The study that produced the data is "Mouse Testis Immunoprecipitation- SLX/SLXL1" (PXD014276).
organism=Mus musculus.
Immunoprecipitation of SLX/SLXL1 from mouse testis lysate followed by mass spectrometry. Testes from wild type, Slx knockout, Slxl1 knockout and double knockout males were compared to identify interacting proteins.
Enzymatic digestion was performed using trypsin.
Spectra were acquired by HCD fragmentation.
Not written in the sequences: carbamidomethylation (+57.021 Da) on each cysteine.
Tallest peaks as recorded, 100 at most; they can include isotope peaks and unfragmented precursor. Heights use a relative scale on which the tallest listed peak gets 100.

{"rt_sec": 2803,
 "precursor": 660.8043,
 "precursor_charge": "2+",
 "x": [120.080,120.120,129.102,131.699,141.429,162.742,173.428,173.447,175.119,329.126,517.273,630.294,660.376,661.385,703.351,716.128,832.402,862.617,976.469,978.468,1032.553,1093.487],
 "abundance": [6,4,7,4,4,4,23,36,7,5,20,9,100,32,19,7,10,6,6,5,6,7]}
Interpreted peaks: y1-18 (129.102), y5 (517.273), y6 (703.351), y7 (832.402), y9 (1093.487)
Interpretation: LNNM[Oxidation]EWGGQQK (probable)
Mods: oxidation on M4
Monoisotopic mass: 1319.5928 Da
Explained intensity: 19%
Source protein: Pericentriolar material 1 protein (Pcm1, Q9R0L6)
Location: 29-39
Precursor neutral mass: 1319.594 Da
Residues the ladder does not order: L1-N2, N3-M4, G7-K11